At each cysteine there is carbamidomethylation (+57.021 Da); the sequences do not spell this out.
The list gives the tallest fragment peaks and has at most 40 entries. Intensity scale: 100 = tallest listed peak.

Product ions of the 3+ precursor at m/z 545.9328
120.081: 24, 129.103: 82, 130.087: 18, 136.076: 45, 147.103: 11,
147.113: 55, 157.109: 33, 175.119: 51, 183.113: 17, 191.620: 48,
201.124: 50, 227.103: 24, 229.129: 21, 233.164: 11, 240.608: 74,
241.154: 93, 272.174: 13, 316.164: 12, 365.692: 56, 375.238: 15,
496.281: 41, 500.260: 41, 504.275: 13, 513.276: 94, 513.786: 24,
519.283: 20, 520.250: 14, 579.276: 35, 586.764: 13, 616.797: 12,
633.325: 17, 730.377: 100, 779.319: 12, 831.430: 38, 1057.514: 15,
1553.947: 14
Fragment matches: 175.119 is y1 +R, 375.238 is y3 +SI, 504.275 is y4 +E, 633.325 is y5 +E, 730.377 is y6 +P, 365.692 is y6^2+, 831.430 is y7 +T, 1057.514 is y9 +PE, 157.109 is b2^2+ +RR, 240.608 is b3^2+ +S(ph), 579.276 is b4 +V, 520.250 is y9-H2O^2+, 191.620 is b3-H3PO4^2+, 241.154 is b4-H3PO4^2+, 513.276 is precursor-H3PO4^3+, 183.113 is internal SI-H2O, 201.124 is internal SI, 227.103 is internal PE
First choice: RRS(ph)VPETPEESIR (0.99)
PTMs: phosphorylation on S3
Molecular formula: C64H111N22O26P
Theoretical neutral mass: 1634.7777 Da
Intensity explained: 63%
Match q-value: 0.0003
Protein match: Cullin-5 (cul-5, Q23639)
Position in protein: 108-120
Organism: Caenorhabditis elegans

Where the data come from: Material from Caenorhabditis elegans was analysed. Recorded for this sample: material: whole animals, neuronal proteins labelled by TurboID; genotype: pan-neuronal pkc-1(A160E) gain of function; pan-neuronal TurboID; time: young adult; extract: streptavidin-enriched proteins, phosphopeptides. The digesting enzyme was trypsin. Fragmentation: HCD; instrument: Q Exactive HF.